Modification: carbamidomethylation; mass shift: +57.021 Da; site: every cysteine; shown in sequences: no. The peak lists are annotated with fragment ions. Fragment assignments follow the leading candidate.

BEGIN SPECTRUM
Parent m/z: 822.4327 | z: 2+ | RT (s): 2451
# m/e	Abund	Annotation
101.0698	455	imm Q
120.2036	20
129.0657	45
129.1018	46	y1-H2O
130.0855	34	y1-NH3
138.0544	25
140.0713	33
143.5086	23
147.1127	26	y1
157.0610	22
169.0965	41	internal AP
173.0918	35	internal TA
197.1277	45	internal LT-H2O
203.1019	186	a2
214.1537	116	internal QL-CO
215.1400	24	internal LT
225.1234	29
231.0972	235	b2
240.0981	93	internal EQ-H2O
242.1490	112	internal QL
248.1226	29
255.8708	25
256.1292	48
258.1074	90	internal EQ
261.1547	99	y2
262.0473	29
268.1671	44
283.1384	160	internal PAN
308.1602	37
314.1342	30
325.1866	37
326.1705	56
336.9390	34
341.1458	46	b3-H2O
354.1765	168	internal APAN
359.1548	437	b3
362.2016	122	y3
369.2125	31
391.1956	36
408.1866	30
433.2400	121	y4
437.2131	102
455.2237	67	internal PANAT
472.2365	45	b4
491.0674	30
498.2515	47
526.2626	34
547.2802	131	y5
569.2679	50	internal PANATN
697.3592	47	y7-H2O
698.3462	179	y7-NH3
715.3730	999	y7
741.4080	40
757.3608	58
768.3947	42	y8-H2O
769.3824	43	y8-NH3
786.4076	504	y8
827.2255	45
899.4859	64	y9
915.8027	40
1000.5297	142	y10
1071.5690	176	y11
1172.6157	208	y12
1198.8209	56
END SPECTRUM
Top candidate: TEQLTATIAPANATNK
Match confidence: firm, 99%
Calculated monoisotopic mass: 1642.8526 Da; Bond coverage: 13 of 15; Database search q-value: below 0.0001; Protein: BIG2 domain-containing protein (HMPREF9195_01118, A0AA87TEW6); Location: 236-251; Neutral mass: 1642.851 Da

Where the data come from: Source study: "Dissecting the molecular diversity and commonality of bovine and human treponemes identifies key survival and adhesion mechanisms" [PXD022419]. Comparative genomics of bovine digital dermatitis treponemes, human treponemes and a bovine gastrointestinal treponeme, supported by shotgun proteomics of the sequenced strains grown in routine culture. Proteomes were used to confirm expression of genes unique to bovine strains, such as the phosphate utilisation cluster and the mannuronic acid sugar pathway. Sample conditions: material: cell pellet. Protease for the digest: trypsin. Acquired on Q Exactive.